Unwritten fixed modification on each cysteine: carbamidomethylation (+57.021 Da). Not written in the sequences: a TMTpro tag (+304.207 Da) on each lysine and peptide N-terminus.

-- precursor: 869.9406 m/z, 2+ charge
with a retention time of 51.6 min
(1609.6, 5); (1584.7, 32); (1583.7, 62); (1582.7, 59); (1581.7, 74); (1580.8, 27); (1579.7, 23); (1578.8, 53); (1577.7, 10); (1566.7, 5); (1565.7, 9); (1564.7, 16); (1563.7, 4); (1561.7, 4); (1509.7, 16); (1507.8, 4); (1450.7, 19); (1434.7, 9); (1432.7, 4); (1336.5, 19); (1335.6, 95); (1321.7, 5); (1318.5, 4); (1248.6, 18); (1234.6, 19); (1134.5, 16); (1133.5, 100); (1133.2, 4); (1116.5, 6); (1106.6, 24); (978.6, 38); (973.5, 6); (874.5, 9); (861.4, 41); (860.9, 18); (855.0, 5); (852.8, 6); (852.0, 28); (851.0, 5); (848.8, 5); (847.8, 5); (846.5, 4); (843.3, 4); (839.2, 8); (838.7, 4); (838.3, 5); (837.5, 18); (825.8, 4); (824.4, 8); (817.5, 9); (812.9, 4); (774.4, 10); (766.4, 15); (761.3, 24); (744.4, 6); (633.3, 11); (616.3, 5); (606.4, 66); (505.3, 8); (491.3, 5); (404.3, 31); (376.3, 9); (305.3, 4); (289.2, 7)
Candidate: VSDCVIQQSENR (99%)
Modified residues: only the fixed ones
Elemental formula: C64[13C]7H120N20[15N]2O26S
Precursor error: +1.5 ppm
Matched intensity: 54%
Source protein: Membrane-associated zinc metalloprotease (KY5_5840, A0A291QH23)
Organism: Streptomyces formicae
Measured neutral mass: 1737.867 Da
Residues the ladder does not order: none
Ion assignments: y2+ +NR 289.2 | y4+ +SE 505.3 | y5+ +Q 633.3 | y6+ +Q 761.3 | y7+ +I 874.5 | y8+ +V 973.5 | y9+ +C 1133.5 | y10+ +D 1248.6 | y11+ +S 1335.6 | b1+ +V 404.3 | b2+ +S 491.3 | b3+ +D 606.4 | b4+ +C 766.4 | b6+ +VI 978.6 | b7+ +Q 1106.6 | b8+ +Q 1234.6 | b9+ +S 1321.7 | b10+ +E 1450.7 | b11+ +N 1564.7 | y5-NH3+ 616.3 | y6-NH3+ 744.4 | y9-NH3+ 1116.5 | y11-NH3+ 1318.5 | b10-H2O+ 1432.7 | a1+ 376.3 | a5+ 837.5 | precursor-H2O++ 860.9 | y9+ iso1 1134.5 | y11+ iso1 1336.5 | b11+ iso1 1565.7

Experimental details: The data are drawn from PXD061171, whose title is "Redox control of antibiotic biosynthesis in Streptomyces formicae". Sample origin: Streptomyces formicae. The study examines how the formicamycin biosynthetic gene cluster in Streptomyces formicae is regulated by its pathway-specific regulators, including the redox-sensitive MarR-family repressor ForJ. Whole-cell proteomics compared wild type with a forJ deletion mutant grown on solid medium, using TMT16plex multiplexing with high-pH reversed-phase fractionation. Recorded for this sample: material: whole-cell biomass; medium: SFM agar; time: 5 days growth. Protein cleavage by trypsin. Spectra were acquired by CID fragmentation; the instrument was Orbitrap Eclipse. MS2 resolution: low (0.5 m/z tolerance).